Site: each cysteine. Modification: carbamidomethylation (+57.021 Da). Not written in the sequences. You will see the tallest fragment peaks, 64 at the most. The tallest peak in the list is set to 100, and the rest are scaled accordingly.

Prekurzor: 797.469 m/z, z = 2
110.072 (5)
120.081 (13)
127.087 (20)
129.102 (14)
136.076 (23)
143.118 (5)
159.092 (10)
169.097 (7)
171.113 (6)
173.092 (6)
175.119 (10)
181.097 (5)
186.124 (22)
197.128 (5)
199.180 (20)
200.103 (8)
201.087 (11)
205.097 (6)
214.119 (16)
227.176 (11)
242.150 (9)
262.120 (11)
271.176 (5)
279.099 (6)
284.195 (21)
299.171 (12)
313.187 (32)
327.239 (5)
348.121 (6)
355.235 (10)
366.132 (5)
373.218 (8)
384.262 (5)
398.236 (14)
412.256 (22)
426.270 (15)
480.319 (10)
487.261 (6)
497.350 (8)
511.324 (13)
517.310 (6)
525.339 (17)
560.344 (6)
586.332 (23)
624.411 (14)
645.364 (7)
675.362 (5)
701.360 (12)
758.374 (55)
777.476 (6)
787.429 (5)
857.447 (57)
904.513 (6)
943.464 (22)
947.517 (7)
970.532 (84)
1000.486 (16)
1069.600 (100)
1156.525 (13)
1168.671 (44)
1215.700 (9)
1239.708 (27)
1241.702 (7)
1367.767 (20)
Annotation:
175.119: y(1) +R
373.218: y(3) +PT
487.261: y(4) +N
586.332: y(5) +V
701.360: y(6) +D
758.374: y(7) +G
857.447: y(8) +V
970.532: y(9) +I
1069.600: y(10) +V
1168.671: y(11) +V
1239.708: y(12) +A
1367.767: y(14) +GA
227.176: b(2) +LL
284.195: b(3) +G
355.235: b(4) +A
426.270: b(5) +A
525.339: b(6) +V
624.411: b(7) +V
199.180: a(2)
327.239: a(4)
143.118: internal LG-CO
171.113: internal LG
186.124: internal VN-CO
200.103: internal GAA
214.119: internal VN
242.150: internal LGA
299.171: internal GAAV
313.187: internal LGAA
Suggested sequence: LLGAAVVIVGDVNPTR, probability 99%
Modifications: none
Chemical formula: C71H124N20O21
Bond coverage: 13 of 15
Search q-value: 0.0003
Protein: Glutathione-independent formaldehyde dehydrogenase (fdhA, Q9HTE3)
Position in protein: 208-223
Taxon: Pseudomonas aeruginosa
Measured neutral mass: 1592.923 Da

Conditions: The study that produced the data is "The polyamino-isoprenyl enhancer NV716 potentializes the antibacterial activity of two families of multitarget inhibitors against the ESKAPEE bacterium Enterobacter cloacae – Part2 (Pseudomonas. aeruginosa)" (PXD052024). Source organism: Pseudomonas aeruginosa BWHPSA046. Proteins were cut into peptides with trypsin. Note that the instrument was Q Exactive Plus. Fragment m/z values are singly charged equivalents where a charge could be assigned, and as recorded otherwise.